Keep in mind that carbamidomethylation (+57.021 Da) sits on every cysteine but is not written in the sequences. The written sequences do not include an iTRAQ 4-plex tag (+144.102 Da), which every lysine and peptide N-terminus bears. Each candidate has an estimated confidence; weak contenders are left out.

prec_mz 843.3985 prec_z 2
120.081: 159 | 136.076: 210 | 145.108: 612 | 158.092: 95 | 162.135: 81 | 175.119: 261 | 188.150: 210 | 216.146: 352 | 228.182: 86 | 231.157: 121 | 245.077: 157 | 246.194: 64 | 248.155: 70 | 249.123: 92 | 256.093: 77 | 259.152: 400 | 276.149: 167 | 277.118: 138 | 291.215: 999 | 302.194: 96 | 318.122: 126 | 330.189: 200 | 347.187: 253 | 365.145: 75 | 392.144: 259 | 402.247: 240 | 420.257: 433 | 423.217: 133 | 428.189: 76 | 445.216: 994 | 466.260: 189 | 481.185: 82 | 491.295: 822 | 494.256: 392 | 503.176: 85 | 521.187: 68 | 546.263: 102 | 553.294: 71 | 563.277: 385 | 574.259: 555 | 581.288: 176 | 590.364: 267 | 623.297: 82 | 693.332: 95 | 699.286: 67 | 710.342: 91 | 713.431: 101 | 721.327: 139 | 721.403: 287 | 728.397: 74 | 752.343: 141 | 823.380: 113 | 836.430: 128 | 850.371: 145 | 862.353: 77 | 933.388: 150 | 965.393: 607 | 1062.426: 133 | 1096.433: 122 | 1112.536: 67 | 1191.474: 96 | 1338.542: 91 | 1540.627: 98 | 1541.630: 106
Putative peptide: NADEFEDMVAEK (confidence 99%)
Molecular formula: C66[13C]6H112N16[15N]2O26S; Monoisotopic mass: 1684.7858 Da; Mass error: -2.0 ppm; Share of listed intensity explained: 62%; Peptide ends: one end was not made by the enzyme; Order not shown by the fragments: none
What each peak is: 120.081 [imm. F]; 145.108 [tag ion]; 231.157 [a1]; 245.077 [int. DE]; 249.123 [int. EF-28]; 259.152 [b1]; 277.118 [int. EF]; 291.215 [y1]; 302.194 [a2]; 330.189 [b2]; 392.144 [int. DEF]; 402.247 [y2-18]; 420.257 [y2]; 428.189 [b3-17]; 445.216 [b3]; 491.295 [y3]; 521.187 [int. DEFE]; 546.263 [a4]; 574.259 [b4]; 590.364 [y4]; 693.332 [a5]; 721.327 [b5]; 721.403 [y5]; 836.430 [y6]; 850.371 [b6]; 965.393 [b7]; 1096.433 [b8]; 1112.536 [y8]

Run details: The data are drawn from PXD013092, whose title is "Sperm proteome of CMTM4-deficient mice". Source organism: Mus musculus. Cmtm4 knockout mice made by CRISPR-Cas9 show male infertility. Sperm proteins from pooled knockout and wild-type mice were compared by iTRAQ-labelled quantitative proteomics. The proteins were cleaved with trypsin. Tandem mass spectra were obtained on Q Exactive.